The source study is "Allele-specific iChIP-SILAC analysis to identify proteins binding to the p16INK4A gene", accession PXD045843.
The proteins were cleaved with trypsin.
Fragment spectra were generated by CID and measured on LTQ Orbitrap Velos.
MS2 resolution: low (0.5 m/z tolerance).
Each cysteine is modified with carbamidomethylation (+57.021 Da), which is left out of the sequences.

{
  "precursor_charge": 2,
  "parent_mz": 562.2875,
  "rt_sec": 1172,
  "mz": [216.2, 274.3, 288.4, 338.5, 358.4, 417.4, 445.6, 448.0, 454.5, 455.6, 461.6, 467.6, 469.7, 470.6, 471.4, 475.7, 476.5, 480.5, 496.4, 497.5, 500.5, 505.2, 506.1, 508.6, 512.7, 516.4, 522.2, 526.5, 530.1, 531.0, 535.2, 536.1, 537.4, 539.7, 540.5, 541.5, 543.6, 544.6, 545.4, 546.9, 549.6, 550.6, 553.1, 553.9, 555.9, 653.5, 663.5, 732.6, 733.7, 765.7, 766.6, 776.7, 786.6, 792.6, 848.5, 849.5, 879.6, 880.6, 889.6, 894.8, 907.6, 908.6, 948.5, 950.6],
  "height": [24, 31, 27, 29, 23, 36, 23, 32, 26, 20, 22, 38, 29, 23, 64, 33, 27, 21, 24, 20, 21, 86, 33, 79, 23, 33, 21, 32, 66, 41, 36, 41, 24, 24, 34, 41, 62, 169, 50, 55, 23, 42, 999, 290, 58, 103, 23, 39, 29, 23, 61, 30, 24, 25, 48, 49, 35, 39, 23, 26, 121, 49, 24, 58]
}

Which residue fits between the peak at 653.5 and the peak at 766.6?
Difference 113.1, in line with leucine or isoleucine (L/I) (residue mass 113.1).

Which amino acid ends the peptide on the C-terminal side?
It is lysine (K).

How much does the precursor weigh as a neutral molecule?
1122.560 Da, which is the difference m/z − 1.00728 multiplied by 2.

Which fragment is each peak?
y6 (653.5), y7 (766.6), y9++ (505.2), b4 (471.4), b7 (786.6), prec-H2O++ (553.1)

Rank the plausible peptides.
DNQLSEVANK[+6.0201] (high, 90%)

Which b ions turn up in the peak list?
b4 and b7.

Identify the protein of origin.
Nucleolar and coiled-body phosphoprotein 1 (NOLC1, Q14978), residues 24 to 33.